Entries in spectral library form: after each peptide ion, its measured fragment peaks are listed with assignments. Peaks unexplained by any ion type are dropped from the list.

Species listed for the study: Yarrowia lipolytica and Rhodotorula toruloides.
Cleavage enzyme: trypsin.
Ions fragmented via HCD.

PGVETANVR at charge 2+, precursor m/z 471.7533
• picco 127.086: 52 = a2+
• picco 129.101: 40 = int GV-CO
• picco 155.081: 326 = b2+
• picco 157.097: 20 = int GV
• picco 175.118: 82 = y1+
• picco 226.154: 35 = a3+
• picco 254.149: 118 = b3+
• picco 355.198: 35 = a4+
• picco 383.192: 78 = b4+
• picco 388.231: 27 = y3+
• picco 423.234: 304 = y8++
• picco 459.266: 74 = y4+
• picco 462.749: 86 = precursor-H2O++
• picco 560.314: 240 = y5+
• picco 671.348: 39 = y6-H2O+
• picco 689.357: 367 = y6+
• picco 788.426: 206 = y7+
• picco 827.441: 38 = y8-H2O+
• picco 845.453: 999 = y8+
Probability correct: 0.99